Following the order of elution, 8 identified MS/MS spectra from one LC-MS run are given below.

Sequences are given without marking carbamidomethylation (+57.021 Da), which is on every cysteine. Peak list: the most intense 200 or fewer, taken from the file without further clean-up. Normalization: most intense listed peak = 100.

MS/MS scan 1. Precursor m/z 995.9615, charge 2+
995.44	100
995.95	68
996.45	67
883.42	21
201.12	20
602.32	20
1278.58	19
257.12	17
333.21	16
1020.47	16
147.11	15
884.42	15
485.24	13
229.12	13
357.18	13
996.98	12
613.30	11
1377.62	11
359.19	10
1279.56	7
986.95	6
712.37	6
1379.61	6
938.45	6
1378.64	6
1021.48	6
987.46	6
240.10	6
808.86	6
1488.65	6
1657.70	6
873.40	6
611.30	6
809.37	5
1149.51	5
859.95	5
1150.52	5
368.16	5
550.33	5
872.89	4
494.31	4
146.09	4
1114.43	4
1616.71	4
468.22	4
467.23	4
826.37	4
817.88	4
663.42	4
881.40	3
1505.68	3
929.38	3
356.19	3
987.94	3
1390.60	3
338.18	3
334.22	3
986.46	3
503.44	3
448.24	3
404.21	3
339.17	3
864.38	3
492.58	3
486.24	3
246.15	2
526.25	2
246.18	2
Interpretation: DLQQQVEEHGSQYDSVK via the M+1 peak [99%]
Mods: none; Theoretical neutral mass: 1988.9076 Da; Protein match: Uncharacterized protein (NEMVEDRAFT_v1g223229, A7T734); Protein positions: 933-949
What each peak is: y8 = 883.42, a2 = 201.12, y11 = 1278.58, QQ internal = 257.12, y3 = 333.21, y9 = 1020.47, y1 = 147.11, y8 13C = 884.42, b4 = 485.24, b2 = 229.12, b3 = 357.18, b5 = 613.30, y12 = 1377.62, precursor-NH3++ = 986.95, b6 = 712.37, b12 = 1379.61, y12 13C = 1378.64, y9 13C = 1021.48, y14-NH3++ = 808.86, y13-NH3 = 1488.65, b14 = 1657.70, y15-NH3++ 13C = 873.40, y5 = 611.30, y14-NH3++ 13C = 809.37, y10 = 1149.51, y10 13C = 1150.52, y15-NH3++ = 872.89, y14-NH3 = 1616.71, b4-NH3 = 468.22, b4-H2O = 467.23, y15++ = 881.40, y13 = 1505.68, QQV internal = 356.19, y3 13C = 334.22, precursor-H2O++ = 986.46, y4 = 448.24, b3-H2O = 339.17, b4 13C = 486.24, y2 = 246.18

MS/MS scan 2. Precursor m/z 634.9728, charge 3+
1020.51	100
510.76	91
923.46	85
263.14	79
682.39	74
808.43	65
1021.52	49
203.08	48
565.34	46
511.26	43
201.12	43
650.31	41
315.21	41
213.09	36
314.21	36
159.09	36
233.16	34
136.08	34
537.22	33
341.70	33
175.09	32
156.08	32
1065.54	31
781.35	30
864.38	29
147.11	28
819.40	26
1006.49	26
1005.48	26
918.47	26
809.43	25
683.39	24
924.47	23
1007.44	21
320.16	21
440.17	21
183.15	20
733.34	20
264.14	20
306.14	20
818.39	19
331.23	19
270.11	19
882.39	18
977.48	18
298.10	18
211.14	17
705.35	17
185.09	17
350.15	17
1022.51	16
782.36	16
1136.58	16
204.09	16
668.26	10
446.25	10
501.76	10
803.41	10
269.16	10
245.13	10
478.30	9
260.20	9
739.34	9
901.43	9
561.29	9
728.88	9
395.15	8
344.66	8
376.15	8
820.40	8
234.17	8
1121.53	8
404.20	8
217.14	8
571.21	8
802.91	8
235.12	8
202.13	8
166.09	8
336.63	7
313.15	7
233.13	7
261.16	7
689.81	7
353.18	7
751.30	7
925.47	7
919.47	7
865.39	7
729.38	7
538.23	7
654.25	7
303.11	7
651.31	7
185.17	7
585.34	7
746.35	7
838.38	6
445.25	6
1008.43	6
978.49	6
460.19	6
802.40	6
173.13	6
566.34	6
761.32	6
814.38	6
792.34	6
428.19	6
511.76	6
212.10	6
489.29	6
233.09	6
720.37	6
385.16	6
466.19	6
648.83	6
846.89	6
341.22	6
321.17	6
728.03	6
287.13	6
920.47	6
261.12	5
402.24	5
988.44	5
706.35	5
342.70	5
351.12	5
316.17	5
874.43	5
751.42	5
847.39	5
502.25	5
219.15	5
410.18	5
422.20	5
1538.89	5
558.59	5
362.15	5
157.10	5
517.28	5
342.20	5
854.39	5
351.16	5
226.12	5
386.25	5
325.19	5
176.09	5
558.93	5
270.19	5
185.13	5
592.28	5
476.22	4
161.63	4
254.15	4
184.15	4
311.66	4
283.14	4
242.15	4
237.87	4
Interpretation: LPHCAAMTPDGWSFALK via the M+1 peak [99%]
Mods: only the fixed ones; Theoretical neutral mass: 1900.8964 Da; Protein match: Tight junction protein ZO-1 (NEMVEDRAFT_v1g242549, A7S398); Protein positions: 892-908
What each peak is: y9 = 1020.51, y9++ = 510.76, y8 = 923.46, y7 = 808.43, y9 13C = 1021.52, y5 = 565.34, y9++ 13C = 511.26, b6 = 650.31, y3-NH3 = 314.21, imm. W = 159.09, PHCAA internal = 537.22, b7 = 781.35, b8-H2O = 864.38, y1 = 147.11, y7 13C = 809.43, y8 13C = 924.47, HCAA internal = 440.17, a2 = 183.15, SFA internal = 306.14, y3 = 331.23, PDG internal = 270.11, b8 = 882.39, b2 = 211.14, PHCAAM internal = 668.26, y9-H2O++ = 501.76, y4 = 478.30, y2 = 260.20, y10++ = 561.29, PHC internal = 395.15, y8 13C2 = 925.47, b8-H2O 13C = 865.39, PHCAA internal 13C = 538.23, CAA internal = 303.11, b6 13C = 651.31, y5 13C = 566.34, y9++ 13C2 = 511.76, PHCA internal = 466.19, y6 = 751.42, y9-NH3++ = 502.25, a2 13C = 184.15

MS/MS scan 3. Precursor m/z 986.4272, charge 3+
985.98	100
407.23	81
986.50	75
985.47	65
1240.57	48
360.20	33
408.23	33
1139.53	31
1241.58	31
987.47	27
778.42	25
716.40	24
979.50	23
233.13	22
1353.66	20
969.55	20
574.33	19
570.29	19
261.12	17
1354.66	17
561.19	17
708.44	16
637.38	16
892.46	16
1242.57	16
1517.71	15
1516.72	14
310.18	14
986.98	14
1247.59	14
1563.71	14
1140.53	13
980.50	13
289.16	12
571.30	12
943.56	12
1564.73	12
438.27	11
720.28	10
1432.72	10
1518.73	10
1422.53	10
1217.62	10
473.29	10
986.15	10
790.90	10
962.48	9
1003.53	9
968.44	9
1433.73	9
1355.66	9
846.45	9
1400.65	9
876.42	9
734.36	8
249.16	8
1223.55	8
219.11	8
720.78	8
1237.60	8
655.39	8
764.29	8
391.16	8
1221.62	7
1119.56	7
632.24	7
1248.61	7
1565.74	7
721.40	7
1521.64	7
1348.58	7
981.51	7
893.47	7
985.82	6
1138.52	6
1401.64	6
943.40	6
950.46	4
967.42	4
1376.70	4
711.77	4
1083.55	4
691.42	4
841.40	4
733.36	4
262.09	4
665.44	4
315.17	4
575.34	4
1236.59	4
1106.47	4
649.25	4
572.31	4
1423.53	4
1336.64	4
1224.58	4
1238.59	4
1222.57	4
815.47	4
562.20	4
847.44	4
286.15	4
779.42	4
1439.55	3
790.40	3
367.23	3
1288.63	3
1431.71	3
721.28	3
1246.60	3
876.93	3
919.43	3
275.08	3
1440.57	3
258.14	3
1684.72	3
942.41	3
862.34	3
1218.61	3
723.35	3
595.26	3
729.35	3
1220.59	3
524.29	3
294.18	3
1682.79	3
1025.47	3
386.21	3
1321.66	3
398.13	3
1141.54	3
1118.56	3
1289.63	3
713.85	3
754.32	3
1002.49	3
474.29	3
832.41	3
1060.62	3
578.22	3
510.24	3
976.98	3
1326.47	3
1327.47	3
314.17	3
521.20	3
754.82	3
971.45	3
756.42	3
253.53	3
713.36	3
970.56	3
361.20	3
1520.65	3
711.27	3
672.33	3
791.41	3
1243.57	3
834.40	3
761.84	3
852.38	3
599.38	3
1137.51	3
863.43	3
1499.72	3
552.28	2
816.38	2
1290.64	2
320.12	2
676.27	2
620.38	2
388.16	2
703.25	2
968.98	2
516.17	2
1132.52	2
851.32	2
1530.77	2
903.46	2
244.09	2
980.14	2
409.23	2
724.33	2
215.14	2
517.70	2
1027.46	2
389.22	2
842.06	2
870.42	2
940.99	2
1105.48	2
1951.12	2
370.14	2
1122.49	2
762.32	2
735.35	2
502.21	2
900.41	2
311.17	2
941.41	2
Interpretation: QDGNYADSSNCNLYITCSNGFTIANR via the M+2 peak [99%]
Mods: only the fixed ones; Theoretical neutral mass: 2954.2559 Da; Protein match: Chitin-binding type-2 domain-containing protein (NEMVEDRAFT_v1g180912, A7RQV4); Protein positions: 41-66
What each peak is: y11 = 1240.57, y3 = 360.20, y10 = 1139.53, y11 13C = 1241.58, y7 = 778.42, y9 = 979.50, y12 = 1353.66, y5 = 574.33, y12 13C = 1354.66, b5-NH3 = 561.19, y8 = 892.46, y13 = 1516.72, y10 13C = 1140.53, y9 13C = 980.50, y2 = 289.16, b13-NH3 = 1422.53, y4 = 473.29, y9-NH3 = 962.48, y12 13C2 = 1355.66, y11-NH3 = 1223.55, b7 = 764.29, b6-NH3 = 632.24, y6 = 721.40, y9 13C2 = 981.51, y8 13C = 893.47, y5 13C = 575.34, b6 = 649.25, b13-NH3 13C = 1423.53, y12-NH3 = 1336.64, y11-H2O = 1222.57, b5-NH3 13C = 562.20, y7 13C = 779.42, b13 = 1439.55, b4-NH3 = 398.13, y10 13C2 = 1141.54, y4 13C = 474.29, b5 = 578.22, b12 = 1326.47, b12 13C = 1327.47, y3 13C = 361.20, y15-H2O++ = 863.43, CNL internal = 388.16, b8 = 851.32, b2 = 244.09, y10-NH3 = 1122.49, NCNL internal = 502.21

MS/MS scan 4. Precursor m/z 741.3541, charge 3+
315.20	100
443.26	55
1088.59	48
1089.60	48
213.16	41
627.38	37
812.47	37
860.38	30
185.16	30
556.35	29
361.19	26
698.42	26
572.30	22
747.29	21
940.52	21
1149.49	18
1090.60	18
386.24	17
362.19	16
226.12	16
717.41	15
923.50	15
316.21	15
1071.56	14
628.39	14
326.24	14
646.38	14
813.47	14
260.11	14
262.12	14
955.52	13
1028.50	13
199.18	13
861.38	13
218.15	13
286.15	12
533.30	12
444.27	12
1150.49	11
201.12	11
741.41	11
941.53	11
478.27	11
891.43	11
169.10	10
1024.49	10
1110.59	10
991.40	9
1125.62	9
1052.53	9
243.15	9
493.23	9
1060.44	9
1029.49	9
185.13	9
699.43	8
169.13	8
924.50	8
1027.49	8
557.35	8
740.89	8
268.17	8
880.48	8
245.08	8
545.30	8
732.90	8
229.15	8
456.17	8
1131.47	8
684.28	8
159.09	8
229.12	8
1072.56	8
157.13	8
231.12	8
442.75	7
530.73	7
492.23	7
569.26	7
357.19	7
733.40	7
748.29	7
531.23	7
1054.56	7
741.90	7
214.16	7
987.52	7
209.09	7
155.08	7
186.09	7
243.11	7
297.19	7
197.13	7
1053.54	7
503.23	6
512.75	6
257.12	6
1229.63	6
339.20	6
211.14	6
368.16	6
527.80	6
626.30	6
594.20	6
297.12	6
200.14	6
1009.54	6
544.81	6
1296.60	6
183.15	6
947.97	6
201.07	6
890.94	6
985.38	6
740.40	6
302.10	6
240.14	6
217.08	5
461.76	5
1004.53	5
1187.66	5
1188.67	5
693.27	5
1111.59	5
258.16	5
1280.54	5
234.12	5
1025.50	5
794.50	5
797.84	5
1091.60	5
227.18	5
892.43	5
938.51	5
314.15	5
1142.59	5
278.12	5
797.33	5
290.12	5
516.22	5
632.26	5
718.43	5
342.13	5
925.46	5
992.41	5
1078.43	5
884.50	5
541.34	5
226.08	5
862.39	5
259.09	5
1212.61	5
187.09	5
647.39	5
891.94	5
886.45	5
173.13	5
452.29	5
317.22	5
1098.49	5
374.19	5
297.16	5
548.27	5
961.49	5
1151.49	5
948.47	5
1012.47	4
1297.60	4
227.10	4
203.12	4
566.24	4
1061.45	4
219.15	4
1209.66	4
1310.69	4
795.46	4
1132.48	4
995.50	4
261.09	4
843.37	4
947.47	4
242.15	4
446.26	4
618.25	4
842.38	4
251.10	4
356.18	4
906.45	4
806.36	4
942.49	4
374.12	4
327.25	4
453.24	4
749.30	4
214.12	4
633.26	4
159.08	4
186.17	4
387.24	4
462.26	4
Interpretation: NKMEEDLMSAMQNAAIGAPAK via the M+2 peak [99%]
Mods: none; Theoretical neutral mass: 2219.0385 Da; Protein match: G domain-containing protein (NEMVEDRAFT_v1g218210, A7SVQ4); Protein positions: 360-380
What each peak is: y3 = 315.20, y5 = 443.26, y7 = 627.38, y9 = 812.47, b7 = 860.38, y6 = 556.35, y8 = 698.42, b6 = 747.29, y10 = 940.52, b10 = 1149.49, y4 = 386.24, b2-NH3 = 226.12, y10-NH3 = 923.50, y3 13C = 316.21, y11 = 1071.56, y7 13C = 628.39, y9 13C = 813.47, MQ internal = 260.11, b7 13C = 861.38, y2 = 218.15, y5 13C = 444.27, b10 13C = 1150.49, y2-NH3 = 201.12, y10 13C = 941.53, AP internal = 169.10, b2 = 243.15, b9-H2O = 1060.44, AI internal = 185.13, y8 13C = 699.43, y10-NH3 13C = 924.50, y6 13C = 557.35, ED internal = 245.08, b10-H2O = 1131.47, DL internal = 229.12, y11 13C = 1072.56, AI-CO internal = 157.13, b9-H2O++ = 530.73, b6 13C = 748.29, b9-H2O++ 13C = 531.23, NA internal = 186.09, b4-H2O++ = 243.11, b4 = 503.23, NAA internal = 257.12, y13 = 1229.63, IGAP internal = 339.20, y2-H2O = 200.14, APA internal = 240.14, ED-CO internal = 217.08, b11 = 1280.54, b14++ 13C = 797.84, QNA internal = 314.15, b14++ = 797.33, MSA internal = 290.12, b5 = 632.26, b7 13C2 = 862.39, EE internal = 259.09, y13-NH3 = 1212.61, GAPA internal = 297.16, b10 13C2 = 1151.49, b10-H2O++ = 566.24, b9-H2O 13C = 1061.45, b10-H2O 13C = 1132.48, ME internal = 261.09, b7-H2O 13C = 843.37, AIG internal = 242.15, b7-H2O = 842.38, b3-H2O = 356.18, EED internal = 374.12, b6 13C2 = 749.30, b5 13C = 633.26, SA internal = 159.08, y4 13C = 387.24, y10-NH3++ = 462.26

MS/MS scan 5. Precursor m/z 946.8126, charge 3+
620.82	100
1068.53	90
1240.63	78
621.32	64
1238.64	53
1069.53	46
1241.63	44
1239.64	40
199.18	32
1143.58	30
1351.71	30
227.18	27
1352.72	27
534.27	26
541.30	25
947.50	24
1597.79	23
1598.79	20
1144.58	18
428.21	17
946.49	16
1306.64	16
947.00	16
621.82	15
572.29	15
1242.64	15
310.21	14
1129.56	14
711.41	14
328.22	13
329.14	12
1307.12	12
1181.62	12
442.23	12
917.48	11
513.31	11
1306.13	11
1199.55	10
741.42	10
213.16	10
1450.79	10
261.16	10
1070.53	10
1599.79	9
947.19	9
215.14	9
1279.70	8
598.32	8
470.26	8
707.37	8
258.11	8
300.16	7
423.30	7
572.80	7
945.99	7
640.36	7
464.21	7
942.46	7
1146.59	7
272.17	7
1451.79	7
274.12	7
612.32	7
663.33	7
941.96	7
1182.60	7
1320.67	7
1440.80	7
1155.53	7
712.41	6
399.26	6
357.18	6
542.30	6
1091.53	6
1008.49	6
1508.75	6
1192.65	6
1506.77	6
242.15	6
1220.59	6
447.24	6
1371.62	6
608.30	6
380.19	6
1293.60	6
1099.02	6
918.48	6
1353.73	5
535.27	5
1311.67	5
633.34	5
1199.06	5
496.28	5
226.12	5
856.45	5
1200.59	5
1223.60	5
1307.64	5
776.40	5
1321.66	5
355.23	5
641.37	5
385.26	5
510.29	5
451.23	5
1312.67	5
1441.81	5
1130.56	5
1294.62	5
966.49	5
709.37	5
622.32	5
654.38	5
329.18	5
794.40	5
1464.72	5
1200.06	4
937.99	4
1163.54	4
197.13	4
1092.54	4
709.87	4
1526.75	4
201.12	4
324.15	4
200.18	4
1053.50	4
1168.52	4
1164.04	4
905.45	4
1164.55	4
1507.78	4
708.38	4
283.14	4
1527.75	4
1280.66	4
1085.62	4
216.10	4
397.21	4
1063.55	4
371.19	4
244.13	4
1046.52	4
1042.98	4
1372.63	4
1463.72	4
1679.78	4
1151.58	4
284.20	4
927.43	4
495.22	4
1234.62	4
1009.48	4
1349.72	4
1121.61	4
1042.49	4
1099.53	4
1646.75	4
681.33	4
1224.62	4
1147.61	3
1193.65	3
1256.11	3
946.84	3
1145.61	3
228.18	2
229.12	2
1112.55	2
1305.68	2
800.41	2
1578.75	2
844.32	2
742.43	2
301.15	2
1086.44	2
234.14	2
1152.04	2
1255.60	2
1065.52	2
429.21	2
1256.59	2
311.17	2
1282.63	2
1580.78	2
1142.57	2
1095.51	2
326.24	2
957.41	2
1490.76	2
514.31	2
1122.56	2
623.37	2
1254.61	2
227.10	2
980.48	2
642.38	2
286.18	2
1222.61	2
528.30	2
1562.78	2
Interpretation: ILTLAEITEHASSCAPPEGNLVSWNK via the M+1 peak [99%]
Mods: only the fixed ones; Theoretical neutral mass: 2836.4065 Da; Protein match: Pentaxin (NEMVEDRAFT_v1g140859, A7T0V7); Protein positions: 86-111
What each peak is: y11++ = 620.82, y11 = 1240.63, y11++ 13C = 621.32, y11 13C = 1241.63, a2 = 199.18, y10 = 1143.58, b2 = 227.18, y4 = 534.27, b15 = 1597.79, b15 13C = 1598.79, y10 13C = 1144.58, y24++ 13C = 1306.64, y11++ 13C2 = 621.82, y10++ = 572.29, y11 13C2 = 1242.64, b3-H2O = 310.21, b3 = 328.22, y8 = 917.48, y24++ = 1306.13, y22++ 13C = 1199.55, LV internal = 213.16, y2 = 261.16, b15 13C2 = 1599.79, LT internal = 215.14, b12 = 1279.70, b4-H2O = 423.30, y10++ 13C = 572.80, b12++ = 640.36, SW internal = 274.12, LTLA internal = 399.26, b14-H2O = 1508.75, b11 = 1192.65, y3 = 447.24, PPEGNL internal = 608.30, y20++ = 1099.02, y8 13C = 918.48, y4 13C = 535.27, y12 = 1311.67, y5 = 633.34, y22++ = 1199.06, y11-NH3 = 1223.60, y12 13C = 1312.67, y11++ 13C3 = 622.32, y22++ 13C2 = 1200.06, y21++ = 1163.54, LT-H2O internal = 197.13, b14 = 1526.75, PPE internal = 324.15, a2 13C = 200.18, y21++ 13C = 1164.04, b14 13C = 1527.75, y2-NH3 = 244.13, y9 = 1046.52, y17++ = 927.43, PPEGN internal = 495.22, b10 = 1121.61, y19++ = 1042.49, y20++ 13C = 1099.53, b11 13C = 1193.65, b2 13C = 228.18, y23++ = 1255.60, b6-H2O = 623.37, PE internal = 227.10, b19-H2O++ = 980.48, TLA internal = 286.18, y11-H2O = 1222.61

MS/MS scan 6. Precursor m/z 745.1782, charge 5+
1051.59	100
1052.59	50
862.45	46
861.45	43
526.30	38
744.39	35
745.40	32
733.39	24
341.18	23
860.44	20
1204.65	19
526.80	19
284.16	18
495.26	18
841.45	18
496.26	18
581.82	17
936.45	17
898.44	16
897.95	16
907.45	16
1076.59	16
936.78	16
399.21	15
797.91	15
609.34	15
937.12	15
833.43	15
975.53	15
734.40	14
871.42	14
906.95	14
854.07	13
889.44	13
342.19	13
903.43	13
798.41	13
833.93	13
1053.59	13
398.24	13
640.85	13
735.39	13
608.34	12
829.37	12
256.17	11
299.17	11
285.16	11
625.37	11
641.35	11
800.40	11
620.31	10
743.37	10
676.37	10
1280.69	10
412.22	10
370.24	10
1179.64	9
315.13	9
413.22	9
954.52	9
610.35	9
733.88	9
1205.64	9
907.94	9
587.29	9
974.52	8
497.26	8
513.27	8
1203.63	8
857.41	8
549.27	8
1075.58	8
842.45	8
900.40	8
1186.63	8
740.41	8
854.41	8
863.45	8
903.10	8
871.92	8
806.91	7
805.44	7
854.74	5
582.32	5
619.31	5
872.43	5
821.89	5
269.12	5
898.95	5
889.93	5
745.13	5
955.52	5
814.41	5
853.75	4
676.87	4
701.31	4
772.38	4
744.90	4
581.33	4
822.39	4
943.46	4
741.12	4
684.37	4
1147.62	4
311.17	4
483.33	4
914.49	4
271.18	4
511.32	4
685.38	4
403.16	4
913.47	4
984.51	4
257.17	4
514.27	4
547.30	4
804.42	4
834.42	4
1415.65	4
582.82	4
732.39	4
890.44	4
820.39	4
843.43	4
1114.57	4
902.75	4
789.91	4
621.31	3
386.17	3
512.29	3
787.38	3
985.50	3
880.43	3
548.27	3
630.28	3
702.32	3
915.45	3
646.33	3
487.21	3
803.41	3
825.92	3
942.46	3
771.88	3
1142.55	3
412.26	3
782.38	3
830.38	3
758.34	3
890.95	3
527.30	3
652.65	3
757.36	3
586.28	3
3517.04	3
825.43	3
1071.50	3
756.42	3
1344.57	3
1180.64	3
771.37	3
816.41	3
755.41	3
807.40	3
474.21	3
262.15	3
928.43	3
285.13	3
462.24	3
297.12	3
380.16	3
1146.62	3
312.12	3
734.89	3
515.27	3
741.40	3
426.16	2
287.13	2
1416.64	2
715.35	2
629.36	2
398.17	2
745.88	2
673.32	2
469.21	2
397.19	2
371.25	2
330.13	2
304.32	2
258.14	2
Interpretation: VAAGVLCELAQDKEGAEAIEAENATQPLTDLLHSR via the M+2 peak [99%]
Mods: only the fixed ones; Theoretical neutral mass: 3718.8472 Da
What each peak is: y9 = 1051.59, y9 13C = 1052.59, y9++ = 526.30, y13++ = 733.39, y9++ 13C = 526.80, y7 = 841.45, y10-NH3++ = 581.82, y26+++ = 936.45, y16++ 13C = 898.44, y16++ = 897.95, b18++ 13C = 907.45, y26+++ 13C = 936.78, y3 = 399.21, y14++ = 797.91, y26+++ 13C2 = 937.12, y15++ = 833.43, b17++ = 871.42, b18++ = 906.95, y16-NH3++ = 889.44, y14++ 13C = 798.41, y15++ 13C = 833.93, y9 13C2 = 1053.59, b5 = 398.24, y11++ = 640.85, b4 = 299.17, y5 = 625.37, y11++ 13C = 641.35, b8 = 800.40, y12++ = 676.37, y11 = 1280.69, y7-H2O++ = 412.22, a5 = 370.24, y10 = 1179.64, AQD internal = 315.13, y8 = 954.52, b18++ 13C2 = 907.94, y6 = 740.41, b17++ 13C = 871.92, b16++ = 806.91, y10-NH3++ 13C = 582.32, b17++ 13C2 = 872.43, NAT-H2O internal = 269.12, y16++ 13C2 = 898.95, y8 13C = 955.52, y12++ 13C = 676.87, b15++ 13C2 = 772.38, y10-H2O++ = 581.33, a6 = 483.33, a4 = 271.18, b6 = 511.32, LCE internal = 403.16, b9 = 913.47, b10 = 984.51, y15++ 13C2 = 834.42, AENA internal = 386.17, y4 = 512.29, b15++ 13C = 771.88, b8-H2O = 782.38, y9++ 13C2 = 527.30, y10 13C = 1180.64, b15++ = 771.37, y2 = 262.15, EAE-H2O internal = 312.12, NAT internal = 287.13, a5 13C = 371.25, EAE internal = 330.13, KE internal = 258.14

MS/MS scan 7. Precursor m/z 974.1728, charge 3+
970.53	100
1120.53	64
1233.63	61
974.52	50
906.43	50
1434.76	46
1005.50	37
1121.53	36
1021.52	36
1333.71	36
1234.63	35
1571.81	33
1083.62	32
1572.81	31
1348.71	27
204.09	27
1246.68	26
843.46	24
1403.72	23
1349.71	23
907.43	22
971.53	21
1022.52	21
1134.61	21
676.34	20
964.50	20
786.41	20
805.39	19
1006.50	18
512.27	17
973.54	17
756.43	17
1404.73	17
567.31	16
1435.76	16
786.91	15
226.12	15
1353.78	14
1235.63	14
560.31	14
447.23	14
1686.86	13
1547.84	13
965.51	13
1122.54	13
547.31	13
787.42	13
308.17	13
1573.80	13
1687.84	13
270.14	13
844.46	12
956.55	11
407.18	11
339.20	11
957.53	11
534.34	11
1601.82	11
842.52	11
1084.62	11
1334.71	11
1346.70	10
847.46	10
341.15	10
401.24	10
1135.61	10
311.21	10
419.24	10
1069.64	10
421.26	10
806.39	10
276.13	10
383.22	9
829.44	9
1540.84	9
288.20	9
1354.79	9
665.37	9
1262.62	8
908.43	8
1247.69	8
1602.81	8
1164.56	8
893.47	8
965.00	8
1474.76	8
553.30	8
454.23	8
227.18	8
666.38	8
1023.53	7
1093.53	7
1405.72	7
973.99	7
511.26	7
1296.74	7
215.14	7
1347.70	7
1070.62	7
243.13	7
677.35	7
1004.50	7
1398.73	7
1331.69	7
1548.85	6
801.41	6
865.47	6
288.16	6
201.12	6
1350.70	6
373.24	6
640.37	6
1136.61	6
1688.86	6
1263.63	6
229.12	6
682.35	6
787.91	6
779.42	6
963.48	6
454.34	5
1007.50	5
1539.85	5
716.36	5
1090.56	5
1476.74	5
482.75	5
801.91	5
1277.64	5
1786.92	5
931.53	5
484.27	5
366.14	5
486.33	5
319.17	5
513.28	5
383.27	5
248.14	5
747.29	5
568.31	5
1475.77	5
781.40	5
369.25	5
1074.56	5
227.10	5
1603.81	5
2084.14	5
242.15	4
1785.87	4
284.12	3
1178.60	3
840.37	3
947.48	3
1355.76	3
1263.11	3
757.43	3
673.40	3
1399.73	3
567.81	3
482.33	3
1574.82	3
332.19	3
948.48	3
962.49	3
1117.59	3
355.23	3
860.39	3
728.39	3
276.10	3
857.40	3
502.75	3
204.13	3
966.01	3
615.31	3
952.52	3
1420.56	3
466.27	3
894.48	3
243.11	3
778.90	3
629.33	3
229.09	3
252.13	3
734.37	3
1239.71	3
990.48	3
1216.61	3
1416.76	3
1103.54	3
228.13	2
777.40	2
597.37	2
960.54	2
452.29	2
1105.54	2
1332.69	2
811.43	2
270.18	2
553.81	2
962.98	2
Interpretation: GLHILMNNAGIVDPAGLLDVTEEQMIR via the M+1 peak [99%]
Mods: none; Theoretical neutral mass: 2918.4994 Da
What each peak is: y9 = 1120.53, y10 = 1233.63, y7 = 906.43, y8 = 1005.50, y9 13C = 1121.53, b10 = 1021.52, y10 13C = 1234.63, y14 = 1571.81, y14 13C = 1572.81, b13 = 1348.71, y12 = 1403.72, b13 13C = 1349.71, y7 13C = 907.43, b10 13C = 1022.52, b11 = 1134.61, y5 = 676.34, b9 = 964.50, y14++ = 786.41, y6 = 805.39, y8 13C = 1006.50, y12 13C = 1404.73, PAGLLD internal = 567.31, y14++ 13C = 786.91, PAG internal = 226.12, y10 13C2 = 1235.63, y15 = 1686.86, b9 13C = 965.51, y9 13C2 = 1122.54, y4 = 547.31, b3 = 308.17, y14 13C2 = 1573.80, PAGL internal = 339.20, b5 = 534.34, y11 = 1346.70, DPAG internal = 341.15, b11 13C = 1135.61, y3 = 419.24, b4 = 421.26, y6 13C = 806.39, y2 = 288.20, y7 13C2 = 908.43, b8 = 893.47, y13 = 1474.76, IL internal = 227.18, b10 13C2 = 1023.53, b10++ = 511.26, y11 13C = 1347.70, y5 13C = 677.35, b10-NH3 = 1004.50, b13-NH3 = 1331.69, a8 = 865.47, VT internal = 201.12, b13 13C2 = 1350.70, b11 13C2 = 1136.61, LD internal = 229.12, b7 = 779.42, y8 13C2 = 1007.50, b9++ = 482.75, b11++ 13C = 568.31, y13 13C = 1475.77, AGI internal = 242.15, DPA internal = 284.12, b23-NH3++ = 1178.60, b9-NH3 = 947.48, b11++ = 567.81, y14 13C3 = 1574.82, b9-NH3 13C = 948.48, b11-NH3 = 1117.59, AGLL internal = 355.23, b10-NH3++ = 502.75, NAG internal = 243.11, b16-NH3++ = 778.90, NN internal = 229.09, y14-H2O++ = 777.40, PAGLL internal = 452.29, b13-NH3 13C = 1332.69, GIV internal = 270.18

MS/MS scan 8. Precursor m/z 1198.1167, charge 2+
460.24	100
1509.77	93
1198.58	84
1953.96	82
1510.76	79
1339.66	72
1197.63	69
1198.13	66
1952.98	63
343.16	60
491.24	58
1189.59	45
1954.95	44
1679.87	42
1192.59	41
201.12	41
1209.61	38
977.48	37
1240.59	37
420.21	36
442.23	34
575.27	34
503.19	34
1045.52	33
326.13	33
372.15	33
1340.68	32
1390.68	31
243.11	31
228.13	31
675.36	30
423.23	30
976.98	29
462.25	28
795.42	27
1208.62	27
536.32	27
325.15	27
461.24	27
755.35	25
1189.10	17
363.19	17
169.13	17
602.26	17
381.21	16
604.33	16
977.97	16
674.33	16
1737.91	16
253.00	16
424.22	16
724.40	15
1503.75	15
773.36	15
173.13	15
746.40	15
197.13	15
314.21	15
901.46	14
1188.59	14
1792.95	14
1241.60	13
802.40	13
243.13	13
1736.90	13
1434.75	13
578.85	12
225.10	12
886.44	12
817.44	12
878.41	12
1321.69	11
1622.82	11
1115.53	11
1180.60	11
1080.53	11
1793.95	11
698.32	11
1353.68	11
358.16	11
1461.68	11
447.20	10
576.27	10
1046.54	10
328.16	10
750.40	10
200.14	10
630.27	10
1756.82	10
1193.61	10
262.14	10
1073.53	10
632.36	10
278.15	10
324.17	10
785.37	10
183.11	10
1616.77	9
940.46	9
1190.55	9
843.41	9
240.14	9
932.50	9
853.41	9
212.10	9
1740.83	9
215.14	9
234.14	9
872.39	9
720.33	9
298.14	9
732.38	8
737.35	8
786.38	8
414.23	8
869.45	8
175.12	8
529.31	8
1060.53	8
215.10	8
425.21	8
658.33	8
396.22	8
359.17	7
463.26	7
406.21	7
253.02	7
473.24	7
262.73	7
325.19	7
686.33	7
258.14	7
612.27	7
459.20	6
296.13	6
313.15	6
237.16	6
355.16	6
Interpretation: NQEMVLSSALLMQQAQQIFSK via the M+1 peak [90%]
Mods: none; Theoretical neutral mass: 2393.2083 Da; Protein match: Glycerate kinase (NEMVEDRAFT_v1g188893, A7SEK0); Protein positions: 401-421
What each peak is: y15 = 1679.87, b4 = 503.19, b3 = 372.15, b2 = 243.11, y10 = 1208.62, precursor-H2O++ 13C = 1189.10, b5 = 602.26, y3 = 381.21, precursor-H2O++ = 1188.59, y16 = 1792.95, y12 = 1434.75, b2-H2O = 225.10, y11 = 1321.69, y16 13C = 1793.95, b6-NH3 = 698.32, b10 = 1073.53, y8-NH3 = 932.50, y2 = 234.14, b8-NH3 = 872.39, y9-NH3 = 1060.53

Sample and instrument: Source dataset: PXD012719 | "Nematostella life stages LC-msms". The sample comes from Nematostella vectensis. Proteolysis: trypsin. Fragmentation was carried out by HCD, with Q Exactive as the instrument.